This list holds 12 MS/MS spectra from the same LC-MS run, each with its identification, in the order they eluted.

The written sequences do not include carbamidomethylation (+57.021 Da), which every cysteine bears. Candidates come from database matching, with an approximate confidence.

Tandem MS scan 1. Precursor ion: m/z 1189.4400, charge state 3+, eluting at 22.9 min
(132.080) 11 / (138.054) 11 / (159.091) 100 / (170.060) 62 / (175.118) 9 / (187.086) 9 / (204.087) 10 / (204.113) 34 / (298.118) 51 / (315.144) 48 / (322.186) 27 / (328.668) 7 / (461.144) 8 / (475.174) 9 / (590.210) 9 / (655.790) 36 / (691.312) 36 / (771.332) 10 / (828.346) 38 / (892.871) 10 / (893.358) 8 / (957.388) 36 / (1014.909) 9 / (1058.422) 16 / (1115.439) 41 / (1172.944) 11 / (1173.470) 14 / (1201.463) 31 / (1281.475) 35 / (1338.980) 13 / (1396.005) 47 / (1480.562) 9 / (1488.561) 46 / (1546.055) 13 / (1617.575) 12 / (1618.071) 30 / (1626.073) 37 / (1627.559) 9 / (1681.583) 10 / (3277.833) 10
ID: WQCDGQNDCGDNSDEENCAPRECTESEFR with an M+1 precursor (strong, 90%)
Modifications: only the fixed ones; Bonds covered: 19 of 28; Taxon: Homo sapiens
Interpreted peaks:
(132.080) 11 = unknown / (138.054) 11 = unknown / (159.091) 100 = immonium W / (170.060) 62 = unknown / (175.118) 9 = y1 / (187.086) 9 = unknown / (204.087) 10 = unknown / (204.113) 34 = unknown / (298.118) 51 = b2-17 / (315.144) 48 = b2 / (322.186) 27 = y2 / (328.668) 7 = unknown / (461.144) 8 = int QCDG / (475.174) 9 = b3 / (590.210) 9 = b4 / (655.790) 36 = y10^2 / (691.312) 36 = y11^2 / (771.332) 10 = y12^2 / (828.346) 38 = y13^2 / (892.871) 10 = y14^2 / (893.358) 8 = unknown / (957.388) 36 = y15^2 / (1014.909) 9 = y16^2 / (1058.422) 16 = y17^2 / (1115.439) 41 = y18^2 / (1172.944) 11 = y19^2 / (1173.470) 14 = unknown / (1201.463) 31 = y20^2 / (1281.475) 35 = y21^2 / (1338.980) 13 = y22^2 / (1396.005) 47 = y23^2 / (1480.562) 9 = unknown / (1488.561) 46 = y25^2 / (1546.055) 13 = y26^2 / (1617.575) 12 = y27-17^2 / (1618.071) 30 = y27-17^2+i / (1626.073) 37 = y27^2 / (1627.559) 9 = unknown / (1681.583) 10 = y28-17^2 / (3277.833) 10 = unknown

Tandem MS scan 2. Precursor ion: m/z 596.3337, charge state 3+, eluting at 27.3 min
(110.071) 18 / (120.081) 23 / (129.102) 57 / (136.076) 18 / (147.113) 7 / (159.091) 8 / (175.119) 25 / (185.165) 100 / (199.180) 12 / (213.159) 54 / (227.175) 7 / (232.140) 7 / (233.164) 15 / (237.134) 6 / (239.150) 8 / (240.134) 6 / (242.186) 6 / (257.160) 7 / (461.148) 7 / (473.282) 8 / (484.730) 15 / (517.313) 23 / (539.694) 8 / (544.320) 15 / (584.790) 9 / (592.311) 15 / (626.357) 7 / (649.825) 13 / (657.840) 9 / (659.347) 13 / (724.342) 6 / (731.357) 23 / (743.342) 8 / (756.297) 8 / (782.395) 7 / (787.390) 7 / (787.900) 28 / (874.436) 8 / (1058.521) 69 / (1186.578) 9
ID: IVFIKQPSSQDALQGR (very strong, 99%)
Modifications: none; Precursor mass error: +3.1 ppm; Bonds covered: 10 of 15; Taxon: Homo sapiens
Interpreted peaks:
(110.071) 18 = unknown / (120.081) 23 = immonium F / (129.102) 57 = unknown / (136.076) 18 = unknown / (147.113) 7 = unknown / (159.091) 8 = unknown / (175.119) 25 = y1 / (185.165) 100 = a2 / (199.180) 12 = unknown / (213.159) 54 = b2 / (227.175) 7 = unknown / (232.140) 7 = y2 / (233.164) 15 = unknown / (237.134) 6 = unknown / (239.150) 8 = unknown / (240.134) 6 = unknown / (242.186) 6 = int IK / (257.160) 7 = int KQ / (461.148) 7 = unknown / (473.282) 8 = y4 / (484.730) 15 = unknown / (517.313) 23 = int FIKQ / (539.694) 8 = unknown / (544.320) 15 = y5 / (584.790) 9 = y11-18^2 / (592.311) 15 = unknown / (626.357) 7 = unknown / (649.825) 13 = unknown / (657.840) 9 = y12^2 / (659.347) 13 = y6 / (724.342) 6 = unknown / (731.357) 23 = unknown / (743.342) 8 = unknown / (756.297) 8 = unknown / (782.395) 7 = unknown / (787.390) 7 = unknown / (787.900) 28 = unknown / (874.436) 8 = y8 / (1058.521) 69 = y10 / (1186.578) 9 = y11

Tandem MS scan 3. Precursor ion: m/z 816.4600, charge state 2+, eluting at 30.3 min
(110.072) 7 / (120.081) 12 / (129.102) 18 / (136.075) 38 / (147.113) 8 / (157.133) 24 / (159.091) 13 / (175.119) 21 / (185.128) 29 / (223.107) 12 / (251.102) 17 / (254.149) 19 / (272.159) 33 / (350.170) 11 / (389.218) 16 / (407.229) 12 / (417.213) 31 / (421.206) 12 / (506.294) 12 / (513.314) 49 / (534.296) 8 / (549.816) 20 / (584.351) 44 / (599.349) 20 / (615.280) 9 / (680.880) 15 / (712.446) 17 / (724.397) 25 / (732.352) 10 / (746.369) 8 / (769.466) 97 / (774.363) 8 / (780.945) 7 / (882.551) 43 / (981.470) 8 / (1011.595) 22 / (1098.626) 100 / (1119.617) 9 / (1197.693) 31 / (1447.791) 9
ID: ALSYVSEIGKAPLQR (very strong, 99%)
Modifications: none; Precursor mass error: +0.7 ppm; Bonds covered: 12 of 14; Taxon: Homo sapiens
Interpreted peaks:
(110.072) 7 = unknown / (120.081) 12 = unknown / (129.102) 18 = unknown / (136.075) 38 = immonium Y / (147.113) 8 = unknown / (157.133) 24 = a2 / (159.091) 13 = unknown / (175.119) 21 = y1 / (185.128) 29 = b2 / (223.107) 12 = int SY-28 / (251.102) 17 = int SY / (254.149) 19 = b3-18 / (272.159) 33 = b3 / (350.170) 11 = int SYV / (389.218) 16 = unknown / (407.229) 12 = unknown / (417.213) 31 = b4-18 / (421.206) 12 = unknown / (506.294) 12 = a5 / (513.314) 49 = y4 / (534.296) 8 = b5 / (549.816) 20 = y10^2 / (584.351) 44 = y5 / (599.349) 20 = y11^2 / (615.280) 9 = unknown / (680.880) 15 = y12^2 / (712.446) 17 = y6 / (724.397) 25 = y13^2 / (732.352) 10 = b7-18 / (746.369) 8 = unknown / (769.466) 97 = y7 / (774.363) 8 = unknown / (780.945) 7 = y14^2 / (882.551) 43 = y8 / (981.470) 8 = unknown / (1011.595) 22 = y9 / (1098.626) 100 = y10 / (1119.617) 9 = unknown / (1197.693) 31 = y11 / (1447.791) 9 = y13

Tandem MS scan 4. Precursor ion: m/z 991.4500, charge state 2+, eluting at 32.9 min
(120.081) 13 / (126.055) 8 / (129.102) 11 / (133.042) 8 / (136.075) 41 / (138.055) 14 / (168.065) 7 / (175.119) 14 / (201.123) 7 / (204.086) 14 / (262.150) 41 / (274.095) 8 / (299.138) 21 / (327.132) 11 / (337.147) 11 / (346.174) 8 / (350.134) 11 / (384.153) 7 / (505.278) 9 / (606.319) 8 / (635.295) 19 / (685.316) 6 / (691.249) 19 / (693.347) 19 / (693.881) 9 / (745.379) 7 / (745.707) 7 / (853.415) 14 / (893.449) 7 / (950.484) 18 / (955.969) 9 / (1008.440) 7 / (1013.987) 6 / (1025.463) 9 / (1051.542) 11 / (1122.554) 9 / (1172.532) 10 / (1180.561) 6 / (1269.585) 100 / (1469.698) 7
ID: YYGESLPFGDNSFKDSR (very strong, 99%)
Modifications: none; Precursor mass error: +0.0 ppm; Bonds covered: 9 of 16; Taxon: Homo sapiens
Interpreted peaks:
(120.081) 13 = immonium F / (126.055) 8 = unknown / (129.102) 11 = unknown / (133.042) 8 = unknown / (136.075) 41 = immonium Y / (138.055) 14 = unknown / (168.065) 7 = unknown / (175.119) 14 = y1 / (201.123) 7 = int SL / (204.086) 14 = unknown / (262.150) 41 = y2 / (274.095) 8 = unknown / (299.138) 21 = a2 / (327.132) 11 = b2 / (337.147) 11 = unknown / (346.174) 8 = unknown / (350.134) 11 = int YGE / (384.153) 7 = b3 / (505.278) 9 = unknown / (606.319) 8 = unknown / (635.295) 19 = y11^2 / (685.316) 6 = unknown / (691.249) 19 = unknown / (693.347) 19 = unknown / (693.881) 9 = unknown / (745.379) 7 = unknown / (745.707) 7 = unknown / (853.415) 14 = y7 / (893.449) 7 = unknown / (950.484) 18 = unknown / (955.969) 9 = unknown / (1008.440) 7 = y9-17 / (1013.987) 6 = unknown / (1025.463) 9 = y9 / (1051.542) 11 = unknown / (1122.554) 9 = unknown / (1172.532) 10 = y10 / (1180.561) 6 = unknown / (1269.585) 100 = y11 / (1469.698) 7 = y13

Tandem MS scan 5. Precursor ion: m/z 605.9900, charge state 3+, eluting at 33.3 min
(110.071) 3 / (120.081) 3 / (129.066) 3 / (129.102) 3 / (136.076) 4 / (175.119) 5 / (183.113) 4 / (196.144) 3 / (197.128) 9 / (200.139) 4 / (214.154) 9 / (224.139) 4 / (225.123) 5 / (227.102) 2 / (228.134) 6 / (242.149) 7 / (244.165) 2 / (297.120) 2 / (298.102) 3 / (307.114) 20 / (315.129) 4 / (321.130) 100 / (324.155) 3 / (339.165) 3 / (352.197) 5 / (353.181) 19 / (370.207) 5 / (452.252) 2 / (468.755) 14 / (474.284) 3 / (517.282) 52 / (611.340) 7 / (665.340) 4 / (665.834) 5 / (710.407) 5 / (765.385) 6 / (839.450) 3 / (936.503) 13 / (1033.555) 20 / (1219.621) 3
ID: QLQVQGEPPEVHWLR (very strong, 99%)
Modifications: none; Precursor mass error: +3.0 ppm; Bonds covered: 10 of 14; Taxon: Homo sapiens
Interpreted peaks:
(110.071) 3 = immonium H / (120.081) 3 = unknown / (129.066) 3 = unknown / (129.102) 3 = unknown / (136.076) 4 = unknown / (175.119) 5 = y1 / (183.113) 4 = unknown / (196.144) 3 = unknown / (197.128) 9 = unknown / (200.139) 4 = int QV-28 / (214.154) 9 = a2 / (224.139) 4 = b2-18 / (225.123) 5 = b2-17 / (227.102) 2 = int EP / (228.134) 6 = int QV / (242.149) 7 = b2 / (244.165) 2 = unknown / (297.120) 2 = int QGE-18 / (298.102) 3 = unknown / (307.114) 20 = unknown / (315.129) 4 = int QGE / (321.130) 100 = unknown / (324.155) 3 = int EPP / (339.165) 3 = unknown / (352.197) 5 = b3-18 / (353.181) 19 = b3-17 / (370.207) 5 = b3 / (452.252) 2 = b4-17 / (468.755) 14 = y7^2 / (474.284) 3 = y3 / (517.282) 52 = y8^2 / (611.340) 7 = y4 / (665.340) 4 = y11-18^2 / (665.834) 5 = y11-17^2 / (710.407) 5 = y5 / (765.385) 6 = b7-18 / (839.450) 3 = y6 / (936.503) 13 = y7 / (1033.555) 20 = y8 / (1219.621) 3 = y10

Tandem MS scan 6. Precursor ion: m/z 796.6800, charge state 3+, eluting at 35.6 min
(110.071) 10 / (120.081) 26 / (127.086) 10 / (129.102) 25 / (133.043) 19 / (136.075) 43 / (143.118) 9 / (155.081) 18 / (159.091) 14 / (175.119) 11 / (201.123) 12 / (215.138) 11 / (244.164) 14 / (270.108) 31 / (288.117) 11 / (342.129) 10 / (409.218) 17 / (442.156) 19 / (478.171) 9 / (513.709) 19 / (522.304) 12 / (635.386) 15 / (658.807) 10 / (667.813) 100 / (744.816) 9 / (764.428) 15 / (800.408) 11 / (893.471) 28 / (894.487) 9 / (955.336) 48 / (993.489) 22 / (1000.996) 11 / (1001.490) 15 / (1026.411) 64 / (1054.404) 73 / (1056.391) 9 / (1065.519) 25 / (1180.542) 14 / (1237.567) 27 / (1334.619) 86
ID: ECREYCGVPGDGDEELLRFS (very strong, 99%)
Modifications: only the fixed ones; Precursor mass error: +1.0 ppm; Bonds covered: 11 of 19; Taxon: Homo sapiens
Interpreted peaks:
(110.071) 10 = unknown / (120.081) 26 = immonium F / (127.086) 10 = int PG-28 / (129.102) 25 = unknown / (133.043) 19 = immonium C(cam) / (136.075) 43 = immonium Y / (143.118) 9 = unknown / (155.081) 18 = int PG / (159.091) 14 = unknown / (175.119) 11 = unknown / (201.123) 12 = unknown / (215.138) 11 = unknown / (244.164) 14 = unknown / (270.108) 31 = int PGD / (288.117) 11 = b4^2 / (342.129) 10 = unknown / (409.218) 17 = y3 / (442.156) 19 = int PGDGD / (478.171) 9 = b7^2 / (513.709) 19 = unknown / (522.304) 12 = y4 / (635.386) 15 = y5 / (658.807) 10 = y12-18^2 / (667.813) 100 = y12^2 / (744.816) 9 = unknown / (764.428) 15 = y6 / (800.408) 11 = unknown / (893.471) 28 = y7 / (894.487) 9 = unknown / (955.336) 48 = b7 / (993.489) 22 = unknown / (1000.996) 11 = unknown / (1001.490) 15 = unknown / (1026.411) 64 = a8 / (1054.404) 73 = b8 / (1056.391) 9 = unknown / (1065.519) 25 = y9 / (1180.542) 14 = y10 / (1237.567) 27 = y11 / (1334.619) 86 = y12

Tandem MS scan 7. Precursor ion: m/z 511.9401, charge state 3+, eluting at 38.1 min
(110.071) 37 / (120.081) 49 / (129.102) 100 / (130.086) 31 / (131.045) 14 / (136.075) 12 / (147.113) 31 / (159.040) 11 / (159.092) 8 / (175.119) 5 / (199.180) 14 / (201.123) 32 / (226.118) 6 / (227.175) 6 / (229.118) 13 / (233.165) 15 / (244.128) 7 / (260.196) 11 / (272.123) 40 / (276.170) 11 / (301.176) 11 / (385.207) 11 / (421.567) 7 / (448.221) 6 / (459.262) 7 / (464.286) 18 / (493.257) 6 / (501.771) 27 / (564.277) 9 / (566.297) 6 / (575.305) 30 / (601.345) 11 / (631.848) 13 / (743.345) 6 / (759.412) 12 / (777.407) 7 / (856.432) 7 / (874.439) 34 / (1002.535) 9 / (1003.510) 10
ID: [+43.0058]-DLLFKDSAHGFLK (very strong, 99%)
Modifications: carbamylation on the N-terminus; Precursor mass error: -0.2 ppm; Bonds covered: 11 of 12; Taxon: Homo sapiens
Interpreted peaks:
(110.071) 37 = immonium H / (120.081) 49 = immonium F / (129.102) 100 = y1-18 / (130.086) 31 = y1-17 / (131.045) 14 = a1 / (136.075) 12 = unknown / (147.113) 31 = y1 / (159.040) 11 = b1 / (159.092) 8 = unknown / (175.119) 5 = unknown / (199.180) 14 = int LL-28 / (201.123) 32 = unknown / (226.118) 6 = unknown / (227.175) 6 = int LL / (229.118) 13 = unknown / (233.165) 15 = unknown / (244.128) 7 = a2 / (260.196) 11 = y2 / (272.123) 40 = b2 / (276.170) 11 = int FK / (301.176) 11 = y5^2 / (385.207) 11 = b3 / (421.567) 7 = y11^3 / (448.221) 6 = unknown / (459.262) 7 = y12^3 / (464.286) 18 = y4 / (493.257) 6 = y9-17^2 / (501.771) 27 = y9^2 / (564.277) 9 = b10^2 / (566.297) 6 = y10-18^2 / (575.305) 30 = y10^2 / (601.345) 11 = y5 / (631.848) 13 = y11^2 / (743.345) 6 = unknown / (759.412) 12 = y7 / (777.407) 7 = unknown / (856.432) 7 = y8-18 / (874.439) 34 = y8 / (1002.535) 9 = y9 / (1003.510) 10 = unknown

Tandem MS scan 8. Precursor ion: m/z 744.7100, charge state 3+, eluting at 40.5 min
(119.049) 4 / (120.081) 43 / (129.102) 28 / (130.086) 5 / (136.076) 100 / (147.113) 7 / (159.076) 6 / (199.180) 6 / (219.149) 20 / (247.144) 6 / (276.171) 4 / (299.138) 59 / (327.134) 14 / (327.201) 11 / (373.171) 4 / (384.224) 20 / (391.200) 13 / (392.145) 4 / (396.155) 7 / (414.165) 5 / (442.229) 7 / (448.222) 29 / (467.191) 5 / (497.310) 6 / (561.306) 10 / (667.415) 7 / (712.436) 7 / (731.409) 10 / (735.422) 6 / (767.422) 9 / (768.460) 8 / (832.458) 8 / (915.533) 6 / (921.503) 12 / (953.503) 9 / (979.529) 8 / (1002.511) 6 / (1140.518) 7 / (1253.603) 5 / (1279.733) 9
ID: YYSAVDPTKDIFTGLIGPM[+15.9949]K (strong, 90%)
Modifications: oxidation on M19; Precursor mass error: -4.6 ppm; Bonds covered: 11 of 19
Interpreted peaks:
(119.049) 4 = unknown / (120.081) 43 = immonium F / (129.102) 28 = y1-18 / (130.086) 5 = y1-17 / (136.076) 100 = immonium Y / (147.113) 7 = y1 / (159.076) 6 = int SA / (199.180) 6 = unknown / (219.149) 20 = unknown / (247.144) 6 = unknown / (276.171) 4 = unknown / (299.138) 59 = a2 / (327.134) 14 = b2 / (327.201) 11 = y3-64 / (373.171) 4 = int SAVD / (384.224) 20 = y4-64 / (391.200) 13 = y3 / (392.145) 4 = unknown / (396.155) 7 = b3-18 / (414.165) 5 = b3 / (442.229) 7 = int DPTK / (448.222) 29 = y4 / (467.191) 5 = b4-18 / (497.310) 6 = y5-64 / (561.306) 10 = y5 / (667.415) 7 = y7-64 / (712.436) 7 = unknown / (731.409) 10 = y7 / (735.422) 6 = y14-64^2 / (767.422) 9 = y14^2 / (768.460) 8 = y8-64 / (832.458) 8 = y8 / (915.533) 6 = y9-64 / (921.503) 12 = y18-64^2 / (953.503) 9 = y18^2 / (979.529) 8 = y9 / (1002.511) 6 = unknown / (1140.518) 7 = b10 / (1253.603) 5 = b11 / (1279.733) 9 = unknown

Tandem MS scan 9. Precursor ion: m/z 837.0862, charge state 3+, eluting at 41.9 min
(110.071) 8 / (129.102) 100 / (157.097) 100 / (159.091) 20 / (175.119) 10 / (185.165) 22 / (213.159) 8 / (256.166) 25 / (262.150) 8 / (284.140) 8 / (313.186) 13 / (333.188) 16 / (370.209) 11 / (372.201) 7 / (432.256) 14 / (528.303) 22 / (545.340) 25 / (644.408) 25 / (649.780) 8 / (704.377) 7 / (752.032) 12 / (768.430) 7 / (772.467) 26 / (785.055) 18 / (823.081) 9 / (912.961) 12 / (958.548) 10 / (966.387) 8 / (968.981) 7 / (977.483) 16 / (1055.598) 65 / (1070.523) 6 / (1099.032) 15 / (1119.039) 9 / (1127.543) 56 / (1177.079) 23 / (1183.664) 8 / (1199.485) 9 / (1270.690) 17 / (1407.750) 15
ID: [+43.0058]-IVGGWECEKHSQPWQVLVASR (very strong, 99%)
Modifications: carbamylation on the N-terminus; Precursor mass error: +1.4 ppm; Bonds covered: 19 of 20; Taxon: Homo sapiens
Interpreted peaks:
(110.071) 8 = immonium H / (129.102) 100 = a1 / (157.097) 100 = b1 / (159.091) 20 = immonium W / (175.119) 10 = y1 / (185.165) 22 = int VL-28 / (213.159) 8 = int VL / (256.166) 25 = b2 / (262.150) 8 = y2 / (284.140) 8 = int PW / (313.186) 13 = b3 / (333.188) 16 = y3 / (370.209) 11 = b4 / (372.201) 7 = unknown / (432.256) 14 = y4 / (528.303) 22 = y9^2 / (545.340) 25 = y5 / (644.408) 25 = y6 / (649.780) 8 = unknown / (704.377) 7 = y12^2 / (752.032) 12 = y19^3 / (768.430) 7 = y13^2 / (772.467) 26 = y7 / (785.055) 18 = y20^3 / (823.081) 9 = unknown / (912.961) 12 = y15^2 / (958.548) 10 = y8 / (966.387) 8 = unknown / (968.981) 7 = unknown / (977.483) 16 = y16^2 / (1055.598) 65 = y9 / (1070.523) 6 = y17^2 / (1099.032) 15 = y18^2 / (1119.039) 9 = y19-17^2 / (1127.543) 56 = y19^2 / (1177.079) 23 = y20^2 / (1183.664) 8 = y10 / (1199.485) 9 = unknown / (1270.690) 17 = y11 / (1407.750) 15 = y12

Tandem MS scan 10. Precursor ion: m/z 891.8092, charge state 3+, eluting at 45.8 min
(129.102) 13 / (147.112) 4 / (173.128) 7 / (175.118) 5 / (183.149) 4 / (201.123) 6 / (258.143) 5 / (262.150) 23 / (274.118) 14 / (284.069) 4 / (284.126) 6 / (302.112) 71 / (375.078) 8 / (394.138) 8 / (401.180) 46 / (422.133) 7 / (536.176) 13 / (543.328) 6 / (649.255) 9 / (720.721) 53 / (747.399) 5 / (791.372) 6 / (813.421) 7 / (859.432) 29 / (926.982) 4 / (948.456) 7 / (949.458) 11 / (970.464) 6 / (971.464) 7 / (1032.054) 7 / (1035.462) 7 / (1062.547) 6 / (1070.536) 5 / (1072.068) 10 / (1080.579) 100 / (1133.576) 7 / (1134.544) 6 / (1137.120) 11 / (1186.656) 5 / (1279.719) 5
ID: DWVIPPINLPENSRGPFPQELVR (strong, 90%)
Modifications: none; Precursor mass error: -0.6 ppm; Bonds covered: 7 of 22; Taxon: Homo sapiens
Interpreted peaks:
(129.102) 13 = unknown / (147.112) 4 = unknown / (173.128) 7 = unknown / (175.118) 5 = y1 / (183.149) 4 = unknown / (201.123) 6 = unknown / (258.143) 5 = unknown / (262.150) 23 = unknown / (274.118) 14 = a2 / (284.069) 4 = unknown / (284.126) 6 = unknown / (302.112) 71 = b2 / (375.078) 8 = unknown / (394.138) 8 = unknown / (401.180) 46 = b3 / (422.133) 7 = unknown / (536.176) 13 = unknown / (543.328) 6 = unknown / (649.255) 9 = unknown / (720.721) 53 = unknown / (747.399) 5 = unknown / (791.372) 6 = unknown / (813.421) 7 = y14^2 / (859.432) 29 = unknown / (926.982) 4 = y16^2 / (948.456) 7 = unknown / (949.458) 11 = unknown / (970.464) 6 = unknown / (971.464) 7 = unknown / (1032.054) 7 = y18^2 / (1035.462) 7 = unknown / (1062.547) 6 = unknown / (1070.536) 5 = unknown / (1072.068) 10 = y19-17^2 / (1080.579) 100 = y19^2 / (1133.576) 7 = unknown / (1134.544) 6 = unknown / (1137.120) 11 = y20^2 / (1186.656) 5 = y21^2 / (1279.719) 5 = unknown

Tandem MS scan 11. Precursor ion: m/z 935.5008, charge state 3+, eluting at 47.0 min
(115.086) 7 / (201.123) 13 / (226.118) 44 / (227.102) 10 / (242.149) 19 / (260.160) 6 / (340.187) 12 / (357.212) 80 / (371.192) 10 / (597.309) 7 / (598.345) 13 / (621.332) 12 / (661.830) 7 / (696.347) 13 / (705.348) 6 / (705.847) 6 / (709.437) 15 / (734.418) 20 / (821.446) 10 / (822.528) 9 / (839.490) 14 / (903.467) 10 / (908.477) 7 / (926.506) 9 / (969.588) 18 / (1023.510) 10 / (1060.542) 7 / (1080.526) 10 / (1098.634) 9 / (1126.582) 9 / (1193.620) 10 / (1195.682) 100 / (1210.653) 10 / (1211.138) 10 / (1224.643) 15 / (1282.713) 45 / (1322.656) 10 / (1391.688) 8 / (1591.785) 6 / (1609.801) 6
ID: LQELHLSSN[+0.9840]GLESLSPEFLRPVPQL (very strong, 99%)
Modifications: deamidation on N9; Precursor mass error: +1.8 ppm; Bonds covered: 20 of 24; Taxon: Homo sapiens
Interpreted peaks:
(115.086) 7 = unknown / (201.123) 13 = int LS / (226.118) 44 = int PQ / (227.102) 10 = int PE / (242.149) 19 = b2 / (260.160) 6 = y2 / (340.187) 12 = y3-17 / (357.212) 80 = y3 / (371.192) 10 = b3 / (597.309) 7 = b11^2 / (598.345) 13 = y10^2 / (621.332) 12 = b5 / (661.830) 7 = b12^2 / (696.347) 13 = b13-18^2 / (705.348) 6 = b13^2 / (705.847) 6 = b13^2+i / (709.437) 15 = y6 / (734.418) 20 = b6 / (821.446) 10 = b7 / (822.528) 9 = y7 / (839.490) 14 = unknown / (903.467) 10 = unknown / (908.477) 7 = b8 / (926.506) 9 = unknown / (969.588) 18 = y8 / (1023.510) 10 = b9 / (1060.542) 7 = unknown / (1080.526) 10 = b10 / (1098.634) 9 = y9 / (1126.582) 9 = b20^2 / (1193.620) 10 = b11 / (1195.682) 100 = y10 / (1210.653) 10 = unknown / (1211.138) 10 = unknown / (1224.643) 15 = b22^2 / (1282.713) 45 = y11 / (1322.656) 10 = b12 / (1391.688) 8 = b13-18 / (1591.785) 6 = b15-18 / (1609.801) 6 = b15

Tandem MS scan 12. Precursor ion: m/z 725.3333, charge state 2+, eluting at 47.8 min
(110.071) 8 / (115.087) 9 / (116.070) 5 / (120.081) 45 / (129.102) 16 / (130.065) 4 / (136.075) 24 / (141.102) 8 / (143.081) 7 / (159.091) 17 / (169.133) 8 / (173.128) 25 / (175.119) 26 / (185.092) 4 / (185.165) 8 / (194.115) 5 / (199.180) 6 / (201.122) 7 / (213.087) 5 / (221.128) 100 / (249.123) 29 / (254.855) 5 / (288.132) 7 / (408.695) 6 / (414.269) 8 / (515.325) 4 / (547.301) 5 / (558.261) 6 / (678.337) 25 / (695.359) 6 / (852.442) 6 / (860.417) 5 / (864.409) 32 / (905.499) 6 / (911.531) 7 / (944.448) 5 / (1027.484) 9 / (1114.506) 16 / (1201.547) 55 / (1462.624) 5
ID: TFSSYWMSWVR (very strong, 99%)
Modifications: none; Precursor mass error: -1.8 ppm; Bonds covered: 7 of 10; Taxon: Homo sapiens
Interpreted peaks:
(110.071) 8 = unknown / (115.087) 9 = unknown / (116.070) 5 = unknown / (120.081) 45 = immonium F / (129.102) 16 = unknown / (130.065) 4 = unknown / (136.075) 24 = immonium Y / (141.102) 8 = unknown / (143.081) 7 = unknown / (159.091) 17 = immonium W / (169.133) 8 = unknown / (173.128) 25 = unknown / (175.119) 26 = y1 / (185.092) 4 = unknown / (185.165) 8 = unknown / (194.115) 5 = unknown / (199.180) 6 = unknown / (201.122) 7 = unknown / (213.087) 5 = unknown / (221.128) 100 = a2 / (249.123) 29 = b2 / (254.855) 5 = unknown / (288.132) 7 = unknown / (408.695) 6 = unknown / (414.269) 8 = unknown / (515.325) 4 = unknown / (547.301) 5 = y4 / (558.261) 6 = unknown / (678.337) 25 = y5 / (695.359) 6 = unknown / (852.442) 6 = unknown / (860.417) 5 = unknown / (864.409) 32 = y6 / (905.499) 6 = unknown / (911.531) 7 = unknown / (944.448) 5 = unknown / (1027.484) 9 = y7 / (1114.506) 16 = y8 / (1201.547) 55 = y9 / (1462.624) 5 = unknown

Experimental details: Taxonomy: Homo sapiens. The study characterises the normal human urinary proteome and endogenous peptidome as a reference for biomarker discovery. Urine from six healthy individuals was separated by ultrafiltration into a protein fraction and an endogenous peptide fraction, which were each fractionated and analysed by LC-MS/MS in duplicate injections. Sample details: material: urine; clinical group: healthy; extract: protein fraction (ultrafiltration retentate, digested); fraction: fraction 6; method: LC-MS/MS, Q Exactive. The peptide ions were fragmented by HCD.